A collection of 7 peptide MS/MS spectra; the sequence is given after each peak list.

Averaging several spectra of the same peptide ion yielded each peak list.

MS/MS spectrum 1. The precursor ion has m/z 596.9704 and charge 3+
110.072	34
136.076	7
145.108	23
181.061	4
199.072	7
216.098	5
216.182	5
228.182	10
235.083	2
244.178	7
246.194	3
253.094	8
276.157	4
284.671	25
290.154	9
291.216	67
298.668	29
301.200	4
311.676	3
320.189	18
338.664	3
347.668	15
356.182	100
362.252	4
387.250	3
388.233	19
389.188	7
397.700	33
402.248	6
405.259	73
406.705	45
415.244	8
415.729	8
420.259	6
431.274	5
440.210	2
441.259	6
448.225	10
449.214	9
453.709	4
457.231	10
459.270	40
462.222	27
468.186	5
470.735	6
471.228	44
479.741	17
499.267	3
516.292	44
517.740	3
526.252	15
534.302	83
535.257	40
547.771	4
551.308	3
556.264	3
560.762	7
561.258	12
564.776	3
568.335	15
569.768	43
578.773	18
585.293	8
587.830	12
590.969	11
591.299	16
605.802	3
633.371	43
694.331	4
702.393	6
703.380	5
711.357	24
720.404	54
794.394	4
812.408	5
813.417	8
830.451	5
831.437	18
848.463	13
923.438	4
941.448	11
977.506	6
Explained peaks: y1 +K[iTRAQ4plex] 291.216, y2 +N 405.259, y3 +E 534.302, y4 +V 633.371, y5 +S 720.404, y6 +Q 848.463, y7 +E 977.506, b1 +[iTRAQ4plex]-V 244.178, b3 +TN 459.270, b4++ +H 298.668, b5 +D 711.357, b5++ 356.182, b6 +T 812.408, b6++ 406.705, b7 +E 941.448, b7++ 471.228, b8++ +Q 535.257, b9++ +S 578.773, y2-H2O 387.250, y2-NH3 388.233, y3-H2O 516.292, y5-H2O 702.393, y5-NH3 703.380, y6-H2O 830.451, y6-NH3 831.437, y6-H2O++ 415.729, b3-H2O 441.259, b4-NH3++ 290.154, b5-NH3 694.331, b5-NH3++ 347.668, b6-H2O 794.394, b6-H2O++ 397.700, b7-H2O 923.438, b7-H2O++ 462.222, b8-H2O++ 526.252, b9-H2O++ 569.768, a1 216.182, a3 431.274, prec-H2O+++ 590.969, prec-NH3+++ 591.299, int. TN 216.098, int. HD 253.094, int. TNHD 468.186, imm(H) 110.072, intact tag 145.108
Sequence: [iTRAQ4plex]-VTNHDTEQSVENK[iTRAQ4plex]
Match probability: 99%
Matched intensity: 80%

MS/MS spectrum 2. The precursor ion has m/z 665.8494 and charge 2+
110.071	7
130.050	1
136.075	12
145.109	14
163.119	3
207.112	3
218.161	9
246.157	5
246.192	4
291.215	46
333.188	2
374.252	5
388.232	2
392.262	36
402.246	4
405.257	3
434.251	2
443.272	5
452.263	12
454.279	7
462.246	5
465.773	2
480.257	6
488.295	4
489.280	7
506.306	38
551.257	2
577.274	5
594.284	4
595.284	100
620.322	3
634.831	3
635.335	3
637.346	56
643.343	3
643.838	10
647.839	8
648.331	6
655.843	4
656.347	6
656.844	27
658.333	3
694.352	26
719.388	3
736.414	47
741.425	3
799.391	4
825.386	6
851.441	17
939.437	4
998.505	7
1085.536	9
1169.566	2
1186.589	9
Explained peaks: y1 +K[iTRAQ4plex] 291.215, y2 +T 392.262, y3 +N 506.306, y4 +M 637.346, y5 +V 736.414, y6 +D 851.441, y7 +F 998.505, y8 +S 1085.536, b1 +[iTRAQ4plex]-T 246.157, b2 +S 333.188, b3 +F 480.257, b4 +D 595.284, b5 +V 694.352, b6 +M 825.386, b7 +N 939.437, y2-H2O 374.252, y3-H2O 488.295, y3-NH3 489.280, y4-NH3 620.322, y5-NH3 719.388, b3-H2O 462.246, b4-H2O 577.274, a1 218.161, a3 452.263, prec-H2O++ 656.844, intact tag 145.109
Sequence: [iTRAQ4plex]-TSFDVMNTK[iTRAQ4plex]
Match probability: 99%
Matched intensity: 80%; Species: Plasmodium falciparum

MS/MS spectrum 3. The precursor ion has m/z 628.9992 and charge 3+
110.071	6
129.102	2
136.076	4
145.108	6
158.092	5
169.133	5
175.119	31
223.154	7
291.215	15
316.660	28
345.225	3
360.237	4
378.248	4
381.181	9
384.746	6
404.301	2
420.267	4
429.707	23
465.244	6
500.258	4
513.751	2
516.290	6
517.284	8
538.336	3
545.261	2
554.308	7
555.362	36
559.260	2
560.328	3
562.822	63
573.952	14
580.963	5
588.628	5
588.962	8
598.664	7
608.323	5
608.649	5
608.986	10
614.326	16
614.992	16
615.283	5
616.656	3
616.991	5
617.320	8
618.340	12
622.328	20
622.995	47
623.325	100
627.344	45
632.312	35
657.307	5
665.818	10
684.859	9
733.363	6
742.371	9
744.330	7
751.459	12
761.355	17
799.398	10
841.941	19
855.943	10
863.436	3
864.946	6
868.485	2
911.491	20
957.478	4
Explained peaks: y1 +R 175.119, y3 +GI 345.225, y5 +PL 555.362, y7++ +GR 384.746, y10++ +PVC[Carbamidomethyl] 562.822, y11++ +E 627.344, y12++ +D 684.859, y13++ +D 742.371, b3 +[iTRAQ4plex]-TRD 517.284, b4 +D 632.312, b4++ 316.660, b5 +E 761.355, b5++ 381.181, b6++ +P 429.707, b7 +V 957.478, b8++ +C[Carbamidomethyl] 559.260, b10++ +GR 665.818, b13++ +PLG 799.398, b14++ +I 855.943, y1-NH3 158.092, y5-NH3 538.336, y7-NH3 751.459, y8-NH3 911.491, y10-NH3++ 554.308, y11-H2O++ 618.340, y13-H2O++ 733.363, b3-NH3 500.258, b4-NH3 615.283, b5-NH3 744.330, b10-NH3++ 657.307, prec-H2O+++ 622.995, prec-NH3+++ 623.325, intact tag 145.108
Sequence: [iTRAQ4plex]-TRDDEPVC[Carbamidomethyl]GRPLGIR
Match probability: 99%
Matched intensity: 72%

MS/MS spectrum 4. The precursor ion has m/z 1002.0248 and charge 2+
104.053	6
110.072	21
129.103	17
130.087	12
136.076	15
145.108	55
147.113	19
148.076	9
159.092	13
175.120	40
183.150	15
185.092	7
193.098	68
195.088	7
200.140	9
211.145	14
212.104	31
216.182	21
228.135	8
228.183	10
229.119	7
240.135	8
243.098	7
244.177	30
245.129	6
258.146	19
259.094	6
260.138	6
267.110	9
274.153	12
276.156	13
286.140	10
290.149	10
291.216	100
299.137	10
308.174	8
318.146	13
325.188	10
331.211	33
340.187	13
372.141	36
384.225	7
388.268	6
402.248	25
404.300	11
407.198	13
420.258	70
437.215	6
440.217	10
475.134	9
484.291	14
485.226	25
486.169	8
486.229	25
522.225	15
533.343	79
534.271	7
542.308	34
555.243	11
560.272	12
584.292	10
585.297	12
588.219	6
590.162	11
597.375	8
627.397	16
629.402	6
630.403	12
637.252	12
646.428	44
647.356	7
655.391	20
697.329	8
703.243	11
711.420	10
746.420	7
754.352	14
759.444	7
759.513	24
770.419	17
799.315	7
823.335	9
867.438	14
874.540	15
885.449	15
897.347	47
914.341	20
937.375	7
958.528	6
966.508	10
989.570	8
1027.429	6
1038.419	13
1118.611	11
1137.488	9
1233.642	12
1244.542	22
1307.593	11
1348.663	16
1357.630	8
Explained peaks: y1 +K[iTRAQ4plex] 291.216, y2 +E 420.258, y3 +I 533.343, y4 +I 646.428, y5 +I 759.513, y6 +D 874.540, y7 +D 989.570, y8 +E 1118.611, y9 +D 1233.642, y10 +D 1348.663, b1 +[iTRAQ4plex]-V 244.177, b2 +S 331.211, b4 +PN 542.308, b5 +I 655.391, b6 +D 770.419, b7 +D 885.449, b10 +EDD 1244.542, b11 +I 1357.630, y2-H2O 402.248, y4-NH3 629.402, b7-H2O 867.438, a1 216.182, a5 627.397, int. SPN 299.137, int. PNI 325.188, int. PNID 440.217, int. DDED 475.134, int. PNIDD 555.243, intact tag 145.108
Sequence: [iTRAQ4plex]-VSPNIDDEDDIIIEK[iTRAQ4plex]
Match probability: 99%
Matched intensity: 44%

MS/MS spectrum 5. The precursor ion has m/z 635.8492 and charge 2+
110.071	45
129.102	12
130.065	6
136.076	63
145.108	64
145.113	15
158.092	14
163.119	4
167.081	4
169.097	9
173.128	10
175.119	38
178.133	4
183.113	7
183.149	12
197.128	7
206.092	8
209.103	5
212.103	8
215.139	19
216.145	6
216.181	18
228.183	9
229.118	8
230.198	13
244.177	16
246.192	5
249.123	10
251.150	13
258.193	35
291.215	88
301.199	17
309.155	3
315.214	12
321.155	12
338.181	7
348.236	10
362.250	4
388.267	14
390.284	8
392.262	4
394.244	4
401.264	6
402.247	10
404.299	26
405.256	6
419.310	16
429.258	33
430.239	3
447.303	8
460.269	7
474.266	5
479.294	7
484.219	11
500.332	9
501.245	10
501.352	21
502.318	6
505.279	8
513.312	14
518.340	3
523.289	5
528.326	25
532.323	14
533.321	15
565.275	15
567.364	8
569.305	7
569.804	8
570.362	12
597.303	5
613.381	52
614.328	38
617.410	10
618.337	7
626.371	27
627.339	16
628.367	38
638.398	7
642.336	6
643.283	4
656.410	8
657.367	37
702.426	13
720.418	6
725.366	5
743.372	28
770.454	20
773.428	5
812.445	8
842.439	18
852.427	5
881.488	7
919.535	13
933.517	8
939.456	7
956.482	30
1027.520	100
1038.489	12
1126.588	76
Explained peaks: y1 +R 175.119, y2 +Y 338.181, y3 +Y 501.245, y4 +L 614.328, y5 +E 743.372, y6 +V 842.439, y7 +N 956.482, y8 +A 1027.520, b1 +[iTRAQ4plex]-V 244.177, b2 +A 315.214, b3 +N 429.258, b4 +V 528.326, b5 +E 657.367, b6 +L 770.454, b7 +Y 933.517, y1-NH3 158.092, y2-NH3 321.155, y3-NH3 484.219, y4-NH3 597.303, y5-H2O 725.366, y7-NH3 939.456, a1 216.181, a3 401.264, a4 500.332, prec-NH3++ 627.339, imm(Y) 136.076, intact tag 145.108
Sequence: [iTRAQ4plex]-VANVELYYR
Match probability: 99%
Matched intensity: 41%

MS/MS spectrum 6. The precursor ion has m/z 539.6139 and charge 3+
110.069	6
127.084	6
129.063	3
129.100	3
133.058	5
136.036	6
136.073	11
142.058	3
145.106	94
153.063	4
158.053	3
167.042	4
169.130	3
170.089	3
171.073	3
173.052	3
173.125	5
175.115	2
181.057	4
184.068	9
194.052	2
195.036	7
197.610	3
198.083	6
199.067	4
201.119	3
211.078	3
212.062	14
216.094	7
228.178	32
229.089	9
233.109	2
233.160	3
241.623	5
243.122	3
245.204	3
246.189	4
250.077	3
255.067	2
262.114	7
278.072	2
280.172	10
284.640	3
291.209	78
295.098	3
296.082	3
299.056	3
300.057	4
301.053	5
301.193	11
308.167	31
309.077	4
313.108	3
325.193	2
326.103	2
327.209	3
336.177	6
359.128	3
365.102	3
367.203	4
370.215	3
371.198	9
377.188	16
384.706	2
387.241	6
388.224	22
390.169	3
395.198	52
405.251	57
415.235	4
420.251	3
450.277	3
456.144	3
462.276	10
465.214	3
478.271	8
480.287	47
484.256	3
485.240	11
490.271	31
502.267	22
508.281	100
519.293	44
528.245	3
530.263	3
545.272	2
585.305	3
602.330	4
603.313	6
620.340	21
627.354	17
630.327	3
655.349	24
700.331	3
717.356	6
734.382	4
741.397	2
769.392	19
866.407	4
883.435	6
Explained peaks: y1 +K[iTRAQ4plex] 291.209, y2 +N 405.251, y3 +N 519.293, y4 +T 620.340, y5 +N 734.382, b1 +[iTRAQ4plex]-Y 308.167, b2 +S 395.198, b3 +L 508.281, b4 +F 655.349, b5 +N 769.392, b6 +N 883.435, y2-H2O 387.241, y2-NH3 388.224, y3-NH3 502.267, y4-H2O 602.330, y4-NH3 603.313, y5-NH3 717.356, b2-H2O 377.188, b3-H2O 490.271, b6-NH3 866.407, a1 280.172, a2 367.203, a3 480.287, a4 627.354, a5 741.397, int. SL-CO 173.125, int. NT-H2O 198.083, int. SL 201.119, int. NT 216.094, int. NN 229.089, int. FN 262.114, imm(Y) 136.073, intact tag 145.106
Sequence: [iTRAQ4plex]-YSLFNNNTNNK[iTRAQ4plex]
Match probability: 99%
Matched intensity: 72%

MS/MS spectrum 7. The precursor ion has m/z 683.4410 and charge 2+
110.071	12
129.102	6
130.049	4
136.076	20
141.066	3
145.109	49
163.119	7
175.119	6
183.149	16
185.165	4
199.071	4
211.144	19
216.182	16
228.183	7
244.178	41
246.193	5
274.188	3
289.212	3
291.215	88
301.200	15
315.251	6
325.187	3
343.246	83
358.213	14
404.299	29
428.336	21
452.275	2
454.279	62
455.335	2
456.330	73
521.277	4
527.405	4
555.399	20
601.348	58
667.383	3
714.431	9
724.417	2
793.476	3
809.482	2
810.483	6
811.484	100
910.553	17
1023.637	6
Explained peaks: y1 +K[iTRAQ4plex] 291.215, y2 +Y 454.279, y3 +F 601.348, y4 +I 714.431, y5 +P 811.484, y6 +V 910.553, y7 +I 1023.637, b1 +[iTRAQ4plex]-V 244.178, b2 +V 343.246, b3 +I 456.330, b4 +V 555.399, y1-NH3 274.188, a1 216.182, a2 315.251, a3 428.336, a4 527.405, int. PI-CO 183.149, int. PI 211.144, int. PIF 358.213, int. PIFY 521.277, imm(Y) 136.076, intact tag 145.109
Sequence: [iTRAQ4plex]-VVIVPIFYK[iTRAQ4plex]
Match probability: 99%
Matched intensity: 85%; Species: Plasmodium falciparum

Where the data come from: The sample material stems from Plasmodium falciparum. Ions fragmented via HCD.